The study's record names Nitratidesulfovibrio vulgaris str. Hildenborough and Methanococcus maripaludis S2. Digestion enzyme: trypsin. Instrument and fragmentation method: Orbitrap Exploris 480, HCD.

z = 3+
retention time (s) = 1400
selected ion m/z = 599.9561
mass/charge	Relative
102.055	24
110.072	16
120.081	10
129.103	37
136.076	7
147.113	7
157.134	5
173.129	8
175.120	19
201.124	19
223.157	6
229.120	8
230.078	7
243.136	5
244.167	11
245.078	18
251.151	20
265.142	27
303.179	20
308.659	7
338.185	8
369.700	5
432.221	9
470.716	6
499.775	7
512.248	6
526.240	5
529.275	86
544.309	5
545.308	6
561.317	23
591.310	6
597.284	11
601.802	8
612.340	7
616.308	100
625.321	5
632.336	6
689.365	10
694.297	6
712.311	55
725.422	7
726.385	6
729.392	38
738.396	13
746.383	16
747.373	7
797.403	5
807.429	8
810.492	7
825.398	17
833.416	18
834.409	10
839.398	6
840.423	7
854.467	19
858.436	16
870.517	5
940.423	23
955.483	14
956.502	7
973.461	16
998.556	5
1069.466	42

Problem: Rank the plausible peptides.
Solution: LHSMGADIDELSPEQR (confident)

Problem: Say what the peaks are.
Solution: {"102.055": "imm(E)", "110.072": "imm(H)", "173.129": "internal LS-28", "175.120": "y1", "201.124": "internal LS", "223.157": "a2", "229.120": "internal DI", "243.136": "internal EL", "245.078": "internal DE", "251.151": "b2", "265.142": "y4^2", "303.179": "y2", "308.659": "y5^2", "338.185": "b3", "432.221": "y3", "470.716": "b9^2", "512.248": "y4-17", "529.275": "y4", "597.284": "b6", "616.308": "y5", "694.297": "b7-18", "712.311": "b7", "729.392": "y6", "797.403": "a8", "825.398": "b8", "840.423": "y7-18", "858.436": "y7", "940.423": "b9", "973.461": "y8", "1069.466": "b10"}
Probable co-eluting peptide: KTPGVEIEISGGGSGNGIK, 3+, precursor 600.66. Ions: y1 147.113, b6 612.340, y7 632.336, y8 689.365, b7 725.422, y9 746.383, y10 833.416, b8 854.467